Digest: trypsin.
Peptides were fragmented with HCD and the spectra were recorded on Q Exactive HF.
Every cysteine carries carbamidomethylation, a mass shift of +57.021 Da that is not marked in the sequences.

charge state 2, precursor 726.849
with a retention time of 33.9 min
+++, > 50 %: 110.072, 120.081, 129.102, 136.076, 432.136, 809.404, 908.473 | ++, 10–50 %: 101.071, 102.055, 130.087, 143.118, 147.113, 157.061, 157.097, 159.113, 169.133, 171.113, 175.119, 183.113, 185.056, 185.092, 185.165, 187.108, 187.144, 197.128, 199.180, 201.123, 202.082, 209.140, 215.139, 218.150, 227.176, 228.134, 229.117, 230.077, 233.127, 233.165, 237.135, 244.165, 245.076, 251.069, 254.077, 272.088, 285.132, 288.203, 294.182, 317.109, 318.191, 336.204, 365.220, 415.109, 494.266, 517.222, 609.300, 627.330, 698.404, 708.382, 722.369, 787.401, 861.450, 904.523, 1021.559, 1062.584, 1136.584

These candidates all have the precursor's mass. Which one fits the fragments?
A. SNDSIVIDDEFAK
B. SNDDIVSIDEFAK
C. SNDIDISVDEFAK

Which one? B, SNDDIVSIDEFAK. Matching b and y ions: 9 for A, 12 for B and 9 for C.

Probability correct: 99%
What each peak is:
  102.055 imm. E
  120.081 imm. F
  129.102 y1-H2O
  130.087 y1-NH3
  147.113 y1
  185.056 b2-NH3
  201.123 y2-NH3
  202.082 b2
  218.150 y2
  317.109 b3
  365.220 y3
  415.109 b4-NH3
  432.136 b4
  494.266 y4
  722.369 y6
  809.404 y7
  908.473 y8
  1021.559 y9
  1136.584 y10